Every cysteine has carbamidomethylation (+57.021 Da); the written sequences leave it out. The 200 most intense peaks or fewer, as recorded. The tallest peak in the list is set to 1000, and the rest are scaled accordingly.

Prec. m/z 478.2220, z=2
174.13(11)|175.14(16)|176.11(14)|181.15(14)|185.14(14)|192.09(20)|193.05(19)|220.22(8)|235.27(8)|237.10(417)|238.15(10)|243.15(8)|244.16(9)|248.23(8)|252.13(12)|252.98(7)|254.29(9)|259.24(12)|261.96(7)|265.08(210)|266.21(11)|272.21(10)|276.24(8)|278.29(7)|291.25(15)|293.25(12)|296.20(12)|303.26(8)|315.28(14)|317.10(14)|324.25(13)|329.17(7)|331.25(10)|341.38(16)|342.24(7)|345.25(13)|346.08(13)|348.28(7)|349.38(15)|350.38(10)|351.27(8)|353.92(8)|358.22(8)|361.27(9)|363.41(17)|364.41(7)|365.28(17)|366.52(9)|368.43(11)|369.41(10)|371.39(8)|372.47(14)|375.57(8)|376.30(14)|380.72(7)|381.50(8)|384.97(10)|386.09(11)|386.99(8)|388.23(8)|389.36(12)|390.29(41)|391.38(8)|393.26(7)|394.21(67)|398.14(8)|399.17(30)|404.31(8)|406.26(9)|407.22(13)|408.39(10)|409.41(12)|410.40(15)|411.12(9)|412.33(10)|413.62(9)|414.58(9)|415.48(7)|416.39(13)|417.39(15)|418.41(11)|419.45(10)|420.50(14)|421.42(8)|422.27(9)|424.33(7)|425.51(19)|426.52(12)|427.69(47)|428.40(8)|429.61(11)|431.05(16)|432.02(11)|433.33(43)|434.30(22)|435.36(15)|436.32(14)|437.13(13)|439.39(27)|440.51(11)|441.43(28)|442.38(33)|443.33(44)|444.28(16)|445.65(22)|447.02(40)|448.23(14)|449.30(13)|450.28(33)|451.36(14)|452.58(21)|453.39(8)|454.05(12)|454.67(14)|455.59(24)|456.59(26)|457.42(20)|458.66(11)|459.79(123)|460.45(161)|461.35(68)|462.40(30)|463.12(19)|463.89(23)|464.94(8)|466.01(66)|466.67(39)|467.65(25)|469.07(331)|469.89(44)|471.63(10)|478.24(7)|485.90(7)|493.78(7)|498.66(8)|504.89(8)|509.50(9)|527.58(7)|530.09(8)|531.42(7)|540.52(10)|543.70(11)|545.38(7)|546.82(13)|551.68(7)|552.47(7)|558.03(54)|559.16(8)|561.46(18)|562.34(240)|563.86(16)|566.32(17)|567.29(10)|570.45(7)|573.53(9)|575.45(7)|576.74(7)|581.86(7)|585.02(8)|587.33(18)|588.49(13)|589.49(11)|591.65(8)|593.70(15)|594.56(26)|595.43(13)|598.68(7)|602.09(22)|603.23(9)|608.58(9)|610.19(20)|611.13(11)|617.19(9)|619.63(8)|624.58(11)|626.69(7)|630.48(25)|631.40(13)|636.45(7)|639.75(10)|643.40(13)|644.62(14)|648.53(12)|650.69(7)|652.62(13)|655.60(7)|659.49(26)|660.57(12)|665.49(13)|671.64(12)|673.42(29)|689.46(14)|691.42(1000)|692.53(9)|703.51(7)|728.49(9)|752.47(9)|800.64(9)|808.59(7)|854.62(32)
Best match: TYEGDVSGK
Reliability: confident
Calculated mass: 954.4294 Da; Precursor mass error: +0.0 ppm; Intensity explained: 45%; Backbone bonds with an ion: 3 of 8; Species: Staphylococcus aureus
Interpreted peaks:
237.10 → a2
265.08 → b2
390.29 → y4
391.38 → y4 M+1
394.21 → b3
433.33 → b4-H2O
469.07 → parent-H2O++
562.34 → y6
673.42 → y7-H2O
691.42 → y7
692.53 → y7 M+1

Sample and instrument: The material is from Staphylococcus aureus subsp. aureus str. Newman. The protease used was trypsin. Tandem mass spectra were obtained by CID. Fragments were measured at unit resolution, so match them within 0.5 m/z.